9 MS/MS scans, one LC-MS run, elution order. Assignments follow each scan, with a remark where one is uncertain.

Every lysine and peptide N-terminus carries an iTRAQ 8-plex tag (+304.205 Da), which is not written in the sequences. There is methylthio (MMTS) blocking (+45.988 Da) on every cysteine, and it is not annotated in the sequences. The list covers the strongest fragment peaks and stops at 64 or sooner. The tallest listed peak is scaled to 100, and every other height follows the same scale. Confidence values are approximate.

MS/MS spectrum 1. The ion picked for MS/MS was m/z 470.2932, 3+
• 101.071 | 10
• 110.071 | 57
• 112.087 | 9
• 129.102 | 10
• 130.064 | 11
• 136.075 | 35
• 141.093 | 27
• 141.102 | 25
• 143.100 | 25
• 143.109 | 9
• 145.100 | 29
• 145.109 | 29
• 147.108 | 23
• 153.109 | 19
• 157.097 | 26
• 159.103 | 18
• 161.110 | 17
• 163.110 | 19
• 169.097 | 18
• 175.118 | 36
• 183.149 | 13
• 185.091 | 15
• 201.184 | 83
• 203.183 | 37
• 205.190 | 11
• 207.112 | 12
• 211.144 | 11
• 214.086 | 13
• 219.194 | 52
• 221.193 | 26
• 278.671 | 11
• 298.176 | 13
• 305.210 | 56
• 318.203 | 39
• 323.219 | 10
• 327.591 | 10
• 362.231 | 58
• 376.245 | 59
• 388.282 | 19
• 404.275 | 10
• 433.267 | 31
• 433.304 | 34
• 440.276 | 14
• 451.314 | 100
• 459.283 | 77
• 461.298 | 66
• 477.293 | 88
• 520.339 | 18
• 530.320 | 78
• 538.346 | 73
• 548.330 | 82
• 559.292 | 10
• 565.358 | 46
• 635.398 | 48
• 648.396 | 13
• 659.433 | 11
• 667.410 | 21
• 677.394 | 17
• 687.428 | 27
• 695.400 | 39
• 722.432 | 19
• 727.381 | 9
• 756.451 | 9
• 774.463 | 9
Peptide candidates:
1. ATPLSPSK: 85%
Peak annotations:
451.314	y1
538.346	y2
635.398	y3
318.203	y3^2
722.432	y4
376.245	b1
477.293	b2
687.428	b4
774.463	b5
433.304	y1-H2O
520.339	y2-H2O
459.283	b2-H2O
756.451	b5-H2O
659.433	a4
298.176	internal-PLS
305.210	whole tag

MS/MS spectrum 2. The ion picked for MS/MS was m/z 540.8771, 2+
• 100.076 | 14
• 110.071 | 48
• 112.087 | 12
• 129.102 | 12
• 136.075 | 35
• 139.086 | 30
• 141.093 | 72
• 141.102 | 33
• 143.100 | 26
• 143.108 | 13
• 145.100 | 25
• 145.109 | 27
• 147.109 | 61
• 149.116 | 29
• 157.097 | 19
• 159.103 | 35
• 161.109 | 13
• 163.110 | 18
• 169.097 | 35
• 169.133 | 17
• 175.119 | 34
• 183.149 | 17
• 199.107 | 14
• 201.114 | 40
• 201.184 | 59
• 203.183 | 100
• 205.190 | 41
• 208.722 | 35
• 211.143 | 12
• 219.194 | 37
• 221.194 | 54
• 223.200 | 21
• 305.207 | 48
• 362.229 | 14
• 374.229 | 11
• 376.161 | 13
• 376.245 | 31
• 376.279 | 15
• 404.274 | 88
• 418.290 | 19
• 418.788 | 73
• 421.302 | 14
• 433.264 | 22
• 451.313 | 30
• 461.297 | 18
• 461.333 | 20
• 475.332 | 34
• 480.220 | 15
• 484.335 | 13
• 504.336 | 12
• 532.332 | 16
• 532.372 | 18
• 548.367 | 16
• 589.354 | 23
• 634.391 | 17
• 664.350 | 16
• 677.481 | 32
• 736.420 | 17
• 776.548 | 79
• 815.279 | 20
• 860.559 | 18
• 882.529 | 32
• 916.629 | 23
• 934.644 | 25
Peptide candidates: not identified

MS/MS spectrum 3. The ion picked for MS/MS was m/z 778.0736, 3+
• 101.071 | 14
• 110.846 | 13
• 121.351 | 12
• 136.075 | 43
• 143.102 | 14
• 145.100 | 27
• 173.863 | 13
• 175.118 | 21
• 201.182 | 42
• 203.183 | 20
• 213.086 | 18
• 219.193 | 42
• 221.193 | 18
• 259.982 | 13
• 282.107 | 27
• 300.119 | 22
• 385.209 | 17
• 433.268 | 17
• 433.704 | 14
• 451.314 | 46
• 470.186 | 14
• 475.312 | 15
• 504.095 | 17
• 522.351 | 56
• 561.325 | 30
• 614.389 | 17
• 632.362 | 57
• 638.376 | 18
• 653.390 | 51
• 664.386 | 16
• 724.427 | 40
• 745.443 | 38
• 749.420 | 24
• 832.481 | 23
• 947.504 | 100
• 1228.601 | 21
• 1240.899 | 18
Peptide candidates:
1. GAQAISDPDSFSQAMAK: 99%
Peak annotations:
451.314	y1
522.351	y2
653.390	y3
724.427	y4
433.268	b2
561.325	b3
632.362	b4
745.443	b5
832.481	b6
947.504	b7
1228.601	b10-H2O
213.086	internal-DP
282.107	internal-SDP-H2O
300.119	internal-SDP
101.071	imm. Q

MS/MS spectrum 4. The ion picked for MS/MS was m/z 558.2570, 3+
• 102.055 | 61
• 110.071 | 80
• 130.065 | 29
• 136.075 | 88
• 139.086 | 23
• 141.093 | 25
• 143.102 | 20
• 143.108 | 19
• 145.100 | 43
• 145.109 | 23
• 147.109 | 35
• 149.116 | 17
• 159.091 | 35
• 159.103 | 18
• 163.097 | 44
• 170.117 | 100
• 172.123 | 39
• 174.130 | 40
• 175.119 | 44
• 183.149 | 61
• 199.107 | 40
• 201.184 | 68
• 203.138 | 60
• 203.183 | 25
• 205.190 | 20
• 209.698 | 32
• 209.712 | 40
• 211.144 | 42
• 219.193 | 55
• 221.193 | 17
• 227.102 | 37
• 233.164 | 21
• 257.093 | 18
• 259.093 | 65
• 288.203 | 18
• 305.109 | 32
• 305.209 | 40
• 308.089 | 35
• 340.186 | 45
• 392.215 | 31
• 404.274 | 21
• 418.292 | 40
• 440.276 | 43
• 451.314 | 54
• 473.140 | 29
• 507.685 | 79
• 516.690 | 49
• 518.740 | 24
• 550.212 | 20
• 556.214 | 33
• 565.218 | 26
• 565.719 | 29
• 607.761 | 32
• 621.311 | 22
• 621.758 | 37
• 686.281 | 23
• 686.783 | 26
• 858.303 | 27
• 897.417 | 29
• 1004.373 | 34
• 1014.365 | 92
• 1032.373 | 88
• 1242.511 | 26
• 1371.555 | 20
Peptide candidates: unassigned

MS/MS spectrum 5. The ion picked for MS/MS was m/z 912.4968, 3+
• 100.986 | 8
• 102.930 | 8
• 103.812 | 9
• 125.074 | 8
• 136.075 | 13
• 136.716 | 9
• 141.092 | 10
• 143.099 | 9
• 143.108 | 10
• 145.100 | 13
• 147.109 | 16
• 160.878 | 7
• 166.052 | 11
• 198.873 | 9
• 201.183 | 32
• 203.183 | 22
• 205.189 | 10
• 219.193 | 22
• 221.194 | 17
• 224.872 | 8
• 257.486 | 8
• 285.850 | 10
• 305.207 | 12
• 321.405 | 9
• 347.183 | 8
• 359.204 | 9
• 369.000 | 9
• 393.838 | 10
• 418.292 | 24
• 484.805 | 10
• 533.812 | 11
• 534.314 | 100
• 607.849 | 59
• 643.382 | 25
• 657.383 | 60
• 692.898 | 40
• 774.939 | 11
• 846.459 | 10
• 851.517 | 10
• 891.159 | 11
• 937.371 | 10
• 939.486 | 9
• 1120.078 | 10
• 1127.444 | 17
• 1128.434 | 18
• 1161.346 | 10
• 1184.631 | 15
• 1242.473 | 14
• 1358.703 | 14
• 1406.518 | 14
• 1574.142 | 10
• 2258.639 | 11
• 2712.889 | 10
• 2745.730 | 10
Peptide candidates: unassigned

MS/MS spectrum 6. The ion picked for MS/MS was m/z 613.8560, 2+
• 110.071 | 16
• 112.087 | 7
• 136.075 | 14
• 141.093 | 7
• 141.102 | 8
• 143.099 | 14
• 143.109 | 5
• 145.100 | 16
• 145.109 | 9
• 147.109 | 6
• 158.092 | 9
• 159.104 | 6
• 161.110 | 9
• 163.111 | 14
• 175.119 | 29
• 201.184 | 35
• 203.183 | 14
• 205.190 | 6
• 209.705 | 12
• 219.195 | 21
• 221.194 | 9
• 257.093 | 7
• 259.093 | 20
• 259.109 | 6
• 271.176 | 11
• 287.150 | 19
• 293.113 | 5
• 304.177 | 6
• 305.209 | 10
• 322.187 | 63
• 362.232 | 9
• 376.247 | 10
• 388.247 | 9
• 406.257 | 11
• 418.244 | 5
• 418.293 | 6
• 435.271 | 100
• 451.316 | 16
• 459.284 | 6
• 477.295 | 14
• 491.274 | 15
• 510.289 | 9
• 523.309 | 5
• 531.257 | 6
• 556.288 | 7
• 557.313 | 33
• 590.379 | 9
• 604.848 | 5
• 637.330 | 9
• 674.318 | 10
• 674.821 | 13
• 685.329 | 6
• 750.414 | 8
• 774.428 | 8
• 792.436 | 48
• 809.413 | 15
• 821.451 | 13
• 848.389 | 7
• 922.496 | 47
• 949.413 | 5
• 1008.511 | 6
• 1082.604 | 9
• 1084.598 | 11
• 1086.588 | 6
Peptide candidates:
1. TAISDFRL: 60%
Peak annotations:
435.271	y3
637.330	y5
750.414	y6
821.451	y7
406.257	b1
477.295	b2
590.379	b3
792.436	b5
271.176	y2-NH3
418.244	y3-NH3
459.284	b2-H2O
774.428	b5-H2O
604.848	prec-H2O^2
112.087	imm. R-NH3
305.209	whole tag

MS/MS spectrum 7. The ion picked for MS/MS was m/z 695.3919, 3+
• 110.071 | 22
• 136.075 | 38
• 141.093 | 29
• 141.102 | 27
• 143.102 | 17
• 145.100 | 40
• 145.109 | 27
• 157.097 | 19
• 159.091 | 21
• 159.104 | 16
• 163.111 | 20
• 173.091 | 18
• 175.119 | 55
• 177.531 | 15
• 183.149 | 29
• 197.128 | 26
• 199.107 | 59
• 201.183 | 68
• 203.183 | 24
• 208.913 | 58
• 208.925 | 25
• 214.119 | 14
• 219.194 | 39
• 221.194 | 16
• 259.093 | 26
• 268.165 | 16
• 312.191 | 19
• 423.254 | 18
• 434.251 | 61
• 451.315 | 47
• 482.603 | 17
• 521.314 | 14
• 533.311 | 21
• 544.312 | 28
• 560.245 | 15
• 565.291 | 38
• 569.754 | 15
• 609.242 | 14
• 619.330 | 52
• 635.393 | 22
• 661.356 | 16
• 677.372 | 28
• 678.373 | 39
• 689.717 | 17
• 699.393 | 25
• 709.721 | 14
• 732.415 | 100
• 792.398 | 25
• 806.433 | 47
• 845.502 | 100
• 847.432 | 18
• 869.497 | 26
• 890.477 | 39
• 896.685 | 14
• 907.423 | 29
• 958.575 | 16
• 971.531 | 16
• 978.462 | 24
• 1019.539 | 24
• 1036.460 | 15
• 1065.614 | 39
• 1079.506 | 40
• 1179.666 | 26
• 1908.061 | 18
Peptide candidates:
1. EMLAGVNPVCIKR: 98%
Peak annotations:
175.119	y1
869.497	y4
1065.614	y6
533.311	y6^2
1179.666	y7
434.251	b1
565.291	b2
678.373	b3
806.433	b5
1019.539	b7
689.717	prec-NH3^3

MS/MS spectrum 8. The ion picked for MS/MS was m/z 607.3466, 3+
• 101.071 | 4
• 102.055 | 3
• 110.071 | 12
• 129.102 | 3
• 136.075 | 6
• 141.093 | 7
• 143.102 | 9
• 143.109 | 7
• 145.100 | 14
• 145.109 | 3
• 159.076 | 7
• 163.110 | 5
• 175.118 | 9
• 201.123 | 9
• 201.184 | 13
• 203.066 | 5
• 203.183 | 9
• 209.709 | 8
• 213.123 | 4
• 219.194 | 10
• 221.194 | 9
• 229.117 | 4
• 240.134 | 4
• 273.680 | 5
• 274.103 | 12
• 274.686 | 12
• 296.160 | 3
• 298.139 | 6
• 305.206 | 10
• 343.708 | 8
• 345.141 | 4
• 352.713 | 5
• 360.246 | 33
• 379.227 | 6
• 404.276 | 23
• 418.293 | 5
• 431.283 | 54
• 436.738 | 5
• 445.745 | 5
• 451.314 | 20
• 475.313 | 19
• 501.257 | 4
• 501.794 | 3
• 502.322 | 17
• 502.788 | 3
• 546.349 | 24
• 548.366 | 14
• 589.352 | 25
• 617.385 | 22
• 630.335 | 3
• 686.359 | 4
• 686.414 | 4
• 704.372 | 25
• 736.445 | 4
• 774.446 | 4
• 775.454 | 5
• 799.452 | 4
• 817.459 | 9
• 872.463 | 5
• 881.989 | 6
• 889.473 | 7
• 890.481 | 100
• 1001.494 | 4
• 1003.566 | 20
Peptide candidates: unidentified

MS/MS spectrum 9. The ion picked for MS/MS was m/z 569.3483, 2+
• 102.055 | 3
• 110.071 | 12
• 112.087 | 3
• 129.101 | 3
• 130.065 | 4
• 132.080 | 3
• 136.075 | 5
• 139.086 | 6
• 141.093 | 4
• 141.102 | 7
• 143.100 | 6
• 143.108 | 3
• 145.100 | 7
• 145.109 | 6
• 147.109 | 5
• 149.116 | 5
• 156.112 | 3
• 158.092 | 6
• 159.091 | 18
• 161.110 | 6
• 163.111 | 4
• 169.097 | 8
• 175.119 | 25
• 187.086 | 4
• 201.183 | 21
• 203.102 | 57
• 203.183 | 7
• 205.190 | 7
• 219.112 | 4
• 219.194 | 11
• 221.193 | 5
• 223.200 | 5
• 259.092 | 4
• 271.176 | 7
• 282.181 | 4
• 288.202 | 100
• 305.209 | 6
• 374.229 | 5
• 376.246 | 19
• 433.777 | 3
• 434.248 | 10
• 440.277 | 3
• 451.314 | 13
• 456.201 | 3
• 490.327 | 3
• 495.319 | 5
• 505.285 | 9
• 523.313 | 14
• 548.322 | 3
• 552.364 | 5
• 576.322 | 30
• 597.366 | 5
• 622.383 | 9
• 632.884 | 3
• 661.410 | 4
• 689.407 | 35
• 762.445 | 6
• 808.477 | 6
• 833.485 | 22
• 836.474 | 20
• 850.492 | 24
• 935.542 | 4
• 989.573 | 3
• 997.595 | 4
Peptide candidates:
1. AFVLDLR: 60%
Peak annotations:
175.119	y1
288.202	y2
762.445	y6
376.246	b1
523.313	b2
622.383	b3
850.492	b5
158.092	y1-NH3
271.176	y2-NH3
597.366	y5-H2O
495.319	a2
112.087	imm. R-NH3
305.209	whole tag

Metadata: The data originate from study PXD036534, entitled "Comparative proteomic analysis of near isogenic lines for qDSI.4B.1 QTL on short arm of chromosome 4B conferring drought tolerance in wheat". organism=Triticum aestivum. Peptides were generated by digestion with trypsin. Spectra from Q Exactive HF.